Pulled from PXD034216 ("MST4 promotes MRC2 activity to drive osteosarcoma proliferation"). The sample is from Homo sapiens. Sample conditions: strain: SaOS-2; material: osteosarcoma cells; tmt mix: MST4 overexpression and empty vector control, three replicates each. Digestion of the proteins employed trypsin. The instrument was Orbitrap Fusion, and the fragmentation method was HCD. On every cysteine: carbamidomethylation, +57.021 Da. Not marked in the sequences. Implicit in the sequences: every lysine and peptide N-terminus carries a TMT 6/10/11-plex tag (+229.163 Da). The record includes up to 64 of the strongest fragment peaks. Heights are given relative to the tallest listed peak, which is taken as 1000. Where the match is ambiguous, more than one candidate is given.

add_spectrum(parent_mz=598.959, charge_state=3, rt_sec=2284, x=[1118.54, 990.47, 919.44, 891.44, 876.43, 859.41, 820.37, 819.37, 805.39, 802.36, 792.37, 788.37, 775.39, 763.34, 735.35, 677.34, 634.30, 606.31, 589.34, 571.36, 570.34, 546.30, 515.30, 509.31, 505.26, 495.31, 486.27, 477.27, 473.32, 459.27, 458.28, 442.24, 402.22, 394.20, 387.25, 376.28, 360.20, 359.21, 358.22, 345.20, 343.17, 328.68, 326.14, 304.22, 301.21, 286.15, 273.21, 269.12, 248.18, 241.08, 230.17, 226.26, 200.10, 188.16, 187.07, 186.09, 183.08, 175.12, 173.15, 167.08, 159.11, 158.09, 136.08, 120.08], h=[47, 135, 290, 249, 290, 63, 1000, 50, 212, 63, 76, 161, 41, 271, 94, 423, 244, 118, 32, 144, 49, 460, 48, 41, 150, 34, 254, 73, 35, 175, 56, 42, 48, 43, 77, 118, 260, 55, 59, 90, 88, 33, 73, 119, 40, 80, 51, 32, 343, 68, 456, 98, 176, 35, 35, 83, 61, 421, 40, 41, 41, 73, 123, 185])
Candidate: GW[Dioxidation]EEGVAQMSVGQR
Estimated probability: 0.90
Mods: dioxidation on W2 | Theoretical neutral mass: 1793.8569 Da | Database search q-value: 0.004 | Protein's organism: Homo sapiens | Neutral mass: 1793.855 Da | Order taken from the database: G1-W2, G12-Q13
Matched peaks:
ion	m/z
y1-NH3	158.09
y1	175.12
GQ internal	186.09
EG internal	187.07
AQ internal	200.10
intact tag	230.17
y2-NH3	286.15
y3-NH3	343.17
y3	360.20
y7-H2O^2+	394.20
y4-NH3	442.24
y4	459.27
a2	477.27
b2	505.26
y5	546.30
a3	606.31
b3	634.30
y6	677.34
a4	735.35
b4	763.34
y7-NH3	788.37
a5	792.37
b5-H2O	802.36
y7	805.39
b5	820.37
y8-NH3	859.41
y8	876.43
a6	891.44
b6	919.44
b7	990.47
b8	1118.54